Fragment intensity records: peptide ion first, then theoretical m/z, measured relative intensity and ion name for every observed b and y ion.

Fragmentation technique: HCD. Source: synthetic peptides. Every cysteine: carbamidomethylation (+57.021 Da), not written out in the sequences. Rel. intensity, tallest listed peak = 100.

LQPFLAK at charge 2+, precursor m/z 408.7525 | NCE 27
147.113[17%][y1] 218.150[5%][y2] 242.150[31%][b2] 331.234[11%][y3] 575.355[100%][y5] 703.414[4%][y6]

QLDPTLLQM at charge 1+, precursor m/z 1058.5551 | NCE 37
242.150[100%][b2] 278.117[20%][y2] 357.177[76%][b3] 391.201[15%][y3] 555.277[26%][b5] 605.333[12%][y5]
668.361[16%][b6]

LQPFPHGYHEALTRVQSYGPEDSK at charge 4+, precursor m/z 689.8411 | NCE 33
147.113[17%][y1] 234.145[49%][y2] 242.150[58%][b2] 339.203[5%][b3] 349.172[10%][y3] 575.267[8%][y5]
632.289[12%][y6] 695.849[5%][b12++] 725.347[35%][y19+++] 757.698[100%][y20+++] 775.894[12%][y14++] 777.404[6%][b7]
806.721[15%][y21+++] 824.423[6%][b14++] 839.072[50%][y22+++] 840.415[21%][y15++] 882.384[9%][y8] 908.945[14%][y16++]
990.477[8%][y17++] 1018.987[40%][y18++] 1087.517[14%][y19++] 1136.043[23%][y20++]

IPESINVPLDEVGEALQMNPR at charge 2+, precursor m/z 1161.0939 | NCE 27
175.119[1%][y1] 211.144[2%][b2] 272.172[7%][y2] 340.187[3%][b3] 386.215[3%][y3] 427.219[10%][b4]
517.255[4%][y4] 540.303[5%][b5] 645.314[5%][y5] 654.346[15%][b6] 753.414[33%][b7] 758.398[3%][y6]
784.891[4%][y14++] 829.435[6%][y7] 834.425[2%][y15++] 850.467[1%][b8] 958.477[2%][y8] 1015.499[11%][y9]
1078.578[2%][b10] 1104.552[11%][y20++] 1114.567[6%][y10] 1207.620[1%][b11] 1243.610[8%][y11] 1306.689[2%][b12]
1358.637[4%][y12] 1471.721[3%][y13] 1563.790[1%][b15] 1568.774[100%][y14] 1667.842[8%][y15] 1676.874[1%][b16]
1781.885[11%][y16] 1804.933[1%][b17] 1894.969[2%][y17] 1935.973[1%][b18] 1982.001[2%][y18]

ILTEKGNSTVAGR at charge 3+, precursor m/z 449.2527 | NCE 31
175.119[14%][y1] 227.175[20%][b2] 232.140[8%][y2] 303.178[29%][y3] 402.246[23%][y4] 445.246[59%][y9++]
503.294[8%][y5] 509.767[15%][y10++] 560.291[100%][y11++] 590.326[10%][y6] 616.833[60%][y12++] 704.369[8%][y7]
761.390[45%][y8] 889.485[11%][y9] 1018.528[3%][y10]

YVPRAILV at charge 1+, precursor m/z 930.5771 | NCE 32
263.139[17%][b2] 516.293[68%][b4] 587.330[30%][b5] 668.445[100%][y6] 700.414[35%][b6] 767.514[13%][y7]
813.498[65%][b7]

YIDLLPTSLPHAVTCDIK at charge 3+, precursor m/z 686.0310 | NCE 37
147.113[30%][y1] 260.197[42%][y2] 268.131[47%][y4++] 277.155[35%][b2] 375.224[4%][y3] 392.182[100%][b3]
472.237[10%][y8++] 505.266[12%][b4] 520.763[21%][y9++] 535.254[9%][y4] 577.305[2%][y10++] 618.350[1%][b5]
620.821[3%][y11++] 636.302[23%][y5] 671.345[4%][y12++] 719.872[20%][y13++] 735.371[15%][y6] 776.414[3%][y14++]
806.408[26%][y7] 943.467[13%][y8] 1040.519[74%][y9] 1153.603[4%][y10] 1240.635[6%][y11] 1341.683[4%][y12]
1438.736[11%][y13]

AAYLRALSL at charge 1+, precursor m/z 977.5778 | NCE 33
306.145[82%][b3] 419.229[28%][b4] 559.356[18%][y5] 575.330[100%][b5] 646.367[30%][b6] 672.440[15%][y6]
759.451[26%][b7] 835.504[5%][y7] 846.483[36%][b8]

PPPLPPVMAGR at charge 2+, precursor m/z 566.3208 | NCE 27
175.119[1%][y1] 195.113[8%][b2] 315.673[1%][y6++] 364.200[27%][y7++] 405.250[11%][b4] 420.742[1%][y8++]
469.268[7%][y9++] 502.302[1%][b5] 517.794[100%][y10++] 630.339[4%][y6] 727.392[26%][y7] 840.476[2%][y8]
937.529[34%][y9] 1034.582[4%][y10]

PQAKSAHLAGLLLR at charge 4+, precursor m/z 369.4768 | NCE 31
144.605[1%][y2++] 175.119[40%][y1] 201.147[6%][y3++] 213.129[1%][b4++] 226.119[25%][b2] 240.798[1%][b7+++]
257.689[1%][y4++] 278.492[1%][b8+++] 288.203[100%][y2] 297.156[6%][b3] 302.171[1%][b9+++] 321.179[1%][b10+++]
360.693[35%][b7++] 401.287[73%][y3] 417.235[14%][b8++] 446.790[1%][y8++] 452.754[8%][b9++] 481.264[40%][b10++]
512.283[1%][b5] 514.371[5%][y4] 525.825[1%][y10++] 537.806[4%][b11++] 571.393[19%][y5] 583.320[1%][b6]
642.430[9%][y6] 720.379[5%][b7] 755.514[2%][y7] 833.463[1%][b8] 961.521[2%][b10]

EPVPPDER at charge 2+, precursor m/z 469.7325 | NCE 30
175.119[3%][y1] 227.103[2%][b2] 258.624[2%][y4++] 304.162[18%][y2] 307.151[100%][y5++] 326.171[1%][b3]
356.685[1%][y6++] 405.211[1%][y7++] 419.188[3%][y3] 516.241[23%][y4] 613.294[57%][y5] 712.362[7%][y6]
809.415[1%][y7]

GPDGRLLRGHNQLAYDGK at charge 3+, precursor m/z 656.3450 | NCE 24
147.113[7%][y1] 204.134[57%][y2] 319.161[6%][y3] 433.254[3%][b8++] 482.225[4%][y4] 553.262[3%][y5]
651.345[21%][b12++] 707.887[6%][b13++] 742.902[2%][y13++] 743.405[13%][b14++] 824.937[14%][b15++] 882.450[100%][b16++]
910.961[12%][b17++]

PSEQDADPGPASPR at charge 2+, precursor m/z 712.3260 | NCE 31
175.119[2%][y1] 185.092[7%][b2] 272.172[5%][y2] 314.135[7%][b3] 341.188[1%][y7++] 359.204[5%][y3]
442.193[7%][b4] 527.294[4%][y5] 557.220[10%][b5] 584.315[3%][y6] 628.257[4%][b6] 681.368[100%][y7]
743.284[29%][b7] 796.395[10%][y8] 867.432[9%][y9] 982.459[14%][y10] 1110.517[7%][y11] 1152.480[2%][b12]
1239.560[5%][y12] 1326.592[10%][y13]